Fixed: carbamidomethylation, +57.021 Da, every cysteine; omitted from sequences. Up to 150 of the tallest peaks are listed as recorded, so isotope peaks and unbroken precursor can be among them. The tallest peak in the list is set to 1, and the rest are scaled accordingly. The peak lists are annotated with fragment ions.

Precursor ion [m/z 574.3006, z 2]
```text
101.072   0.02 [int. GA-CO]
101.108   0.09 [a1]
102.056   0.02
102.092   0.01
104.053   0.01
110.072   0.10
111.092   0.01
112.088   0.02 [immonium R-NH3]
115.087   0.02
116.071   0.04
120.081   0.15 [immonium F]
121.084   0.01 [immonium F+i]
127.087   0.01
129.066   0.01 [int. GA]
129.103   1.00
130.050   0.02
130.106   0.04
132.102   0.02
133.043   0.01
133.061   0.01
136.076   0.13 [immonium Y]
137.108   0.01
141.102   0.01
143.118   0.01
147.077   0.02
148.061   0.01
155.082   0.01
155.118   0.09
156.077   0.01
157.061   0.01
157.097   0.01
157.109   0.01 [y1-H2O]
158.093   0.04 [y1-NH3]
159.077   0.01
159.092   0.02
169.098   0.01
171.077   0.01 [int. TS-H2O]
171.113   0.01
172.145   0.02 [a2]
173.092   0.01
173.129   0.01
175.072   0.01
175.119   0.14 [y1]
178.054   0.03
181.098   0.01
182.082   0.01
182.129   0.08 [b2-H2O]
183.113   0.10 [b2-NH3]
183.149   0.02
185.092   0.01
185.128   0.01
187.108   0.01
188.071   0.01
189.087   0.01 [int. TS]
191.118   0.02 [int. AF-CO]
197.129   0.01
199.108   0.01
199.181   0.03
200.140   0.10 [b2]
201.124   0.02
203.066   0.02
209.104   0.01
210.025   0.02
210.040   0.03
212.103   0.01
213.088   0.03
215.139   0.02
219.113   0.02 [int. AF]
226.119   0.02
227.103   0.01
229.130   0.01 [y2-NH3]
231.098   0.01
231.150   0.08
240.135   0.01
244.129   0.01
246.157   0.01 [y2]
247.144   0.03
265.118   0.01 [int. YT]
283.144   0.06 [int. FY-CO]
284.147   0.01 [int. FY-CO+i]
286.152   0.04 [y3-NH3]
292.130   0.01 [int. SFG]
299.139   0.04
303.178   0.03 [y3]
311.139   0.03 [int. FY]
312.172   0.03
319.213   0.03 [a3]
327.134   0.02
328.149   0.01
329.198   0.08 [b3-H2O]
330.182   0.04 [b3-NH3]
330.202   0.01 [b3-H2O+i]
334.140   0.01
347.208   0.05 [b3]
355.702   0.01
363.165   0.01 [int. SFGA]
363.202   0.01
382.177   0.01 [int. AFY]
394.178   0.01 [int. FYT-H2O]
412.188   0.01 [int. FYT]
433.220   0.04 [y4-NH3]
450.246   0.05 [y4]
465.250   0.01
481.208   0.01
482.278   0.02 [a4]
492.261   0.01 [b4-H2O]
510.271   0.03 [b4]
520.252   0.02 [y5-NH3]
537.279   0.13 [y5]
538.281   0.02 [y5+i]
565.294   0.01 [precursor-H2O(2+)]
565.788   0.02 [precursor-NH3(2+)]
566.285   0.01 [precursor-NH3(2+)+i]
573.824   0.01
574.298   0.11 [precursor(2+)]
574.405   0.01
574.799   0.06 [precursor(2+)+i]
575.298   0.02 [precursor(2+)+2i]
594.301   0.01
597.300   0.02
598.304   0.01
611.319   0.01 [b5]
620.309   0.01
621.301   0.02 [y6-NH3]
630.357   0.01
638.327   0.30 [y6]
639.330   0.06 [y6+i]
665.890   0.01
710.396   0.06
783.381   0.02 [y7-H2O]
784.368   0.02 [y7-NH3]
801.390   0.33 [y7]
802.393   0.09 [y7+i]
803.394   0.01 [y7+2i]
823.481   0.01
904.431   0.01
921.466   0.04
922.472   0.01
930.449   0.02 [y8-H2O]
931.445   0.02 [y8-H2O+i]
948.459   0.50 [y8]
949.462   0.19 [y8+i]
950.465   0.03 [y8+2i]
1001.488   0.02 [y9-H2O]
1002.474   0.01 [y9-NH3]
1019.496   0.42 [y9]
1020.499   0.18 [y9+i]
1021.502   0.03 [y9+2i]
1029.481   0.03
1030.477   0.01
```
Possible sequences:
  KAFYTSFGAR (prob. 99%)
Mods: none; Monoisotopic mass: 1146.5822 Da; Matched intensity: 63%

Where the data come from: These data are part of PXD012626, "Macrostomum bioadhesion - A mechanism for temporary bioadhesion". Species sampled: Macrostomum lignano. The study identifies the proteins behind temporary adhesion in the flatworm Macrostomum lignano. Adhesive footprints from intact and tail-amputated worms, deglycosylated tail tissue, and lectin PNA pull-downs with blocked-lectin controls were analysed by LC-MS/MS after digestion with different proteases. Conditions of this sample: strain: DV1; material: tail tissue; extract: deglycosylated. The enzyme used for digestion was Lys-N. For these measurements the instrument was Q Exactive and fragmentation was done by HCD.